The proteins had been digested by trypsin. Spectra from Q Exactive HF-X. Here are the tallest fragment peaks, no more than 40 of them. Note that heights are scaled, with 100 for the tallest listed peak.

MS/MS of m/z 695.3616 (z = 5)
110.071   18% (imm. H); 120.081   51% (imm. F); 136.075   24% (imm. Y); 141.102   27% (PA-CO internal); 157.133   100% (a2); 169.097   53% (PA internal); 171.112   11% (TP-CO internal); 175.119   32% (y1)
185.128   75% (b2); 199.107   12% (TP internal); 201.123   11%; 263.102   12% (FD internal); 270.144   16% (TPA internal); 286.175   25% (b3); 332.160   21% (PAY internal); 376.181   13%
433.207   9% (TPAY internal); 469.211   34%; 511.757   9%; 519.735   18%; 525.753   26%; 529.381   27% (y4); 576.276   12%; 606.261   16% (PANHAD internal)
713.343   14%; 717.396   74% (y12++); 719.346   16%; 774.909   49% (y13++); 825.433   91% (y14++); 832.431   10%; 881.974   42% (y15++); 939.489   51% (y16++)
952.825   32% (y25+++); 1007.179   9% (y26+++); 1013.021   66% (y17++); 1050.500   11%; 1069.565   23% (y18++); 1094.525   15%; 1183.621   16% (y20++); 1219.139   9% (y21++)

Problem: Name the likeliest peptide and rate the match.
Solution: AITPAYPANHADIIFDITDGNLRDSFDIIKR
Match probability: 99%

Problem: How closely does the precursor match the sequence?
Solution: Expected m/z 695.3630; deviation -2.0 ppm.

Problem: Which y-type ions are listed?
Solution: y1, y4, y12, y13, y14, y15, y16, y17, y18, y20, y21, y25 and y26.

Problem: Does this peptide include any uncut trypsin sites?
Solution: The count is 2, after R23 and K30.

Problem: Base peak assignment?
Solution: The ion a2 gives the peak at m/z 157.133; it corresponds to the first 2 residues (AI), charge 1+, minus CO.